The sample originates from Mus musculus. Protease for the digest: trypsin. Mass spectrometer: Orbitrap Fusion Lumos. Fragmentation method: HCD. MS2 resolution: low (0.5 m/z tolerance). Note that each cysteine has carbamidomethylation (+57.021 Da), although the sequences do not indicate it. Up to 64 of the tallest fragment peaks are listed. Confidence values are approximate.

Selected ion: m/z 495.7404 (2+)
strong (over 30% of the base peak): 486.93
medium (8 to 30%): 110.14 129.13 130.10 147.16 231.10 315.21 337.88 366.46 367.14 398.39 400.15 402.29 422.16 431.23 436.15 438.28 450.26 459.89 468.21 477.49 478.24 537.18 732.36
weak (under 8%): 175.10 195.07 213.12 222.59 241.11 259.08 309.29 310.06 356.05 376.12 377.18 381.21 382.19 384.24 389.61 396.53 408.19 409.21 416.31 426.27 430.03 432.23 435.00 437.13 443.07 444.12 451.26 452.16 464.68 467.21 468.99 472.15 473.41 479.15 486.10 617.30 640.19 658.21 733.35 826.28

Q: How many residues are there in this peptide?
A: 9 residues long.

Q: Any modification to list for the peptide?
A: No, nothing to report.

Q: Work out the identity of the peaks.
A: 147.16 y1 +K, 315.21 y3 +PA, 402.29 y4 +S, 617.30 y6 +SK, 732.36 y7 +D, 431.23 y8++ +E, 259.08 b2 +EE, 129.13 y1-H2O, 384.24 y4-H2O, 241.11 b2-H2O, 356.05 b3-H2O, 443.07 b4-H2O, 658.21 b6-H2O, 231.10 a2, 486.93 precursor-H2O++, 733.35 y7 13C

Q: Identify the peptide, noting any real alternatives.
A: EEDSKSPAK
How sure: 0.99

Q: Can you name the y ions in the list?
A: y1, y3, y4, y6, y7 and y8.

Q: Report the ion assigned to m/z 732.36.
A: m/z 732.36 is assigned as y7, that is, the last 7 residues (DSKSPAK), charge 1+.

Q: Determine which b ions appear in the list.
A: b2.

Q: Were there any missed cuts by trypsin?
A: 1, C-terminal to K5.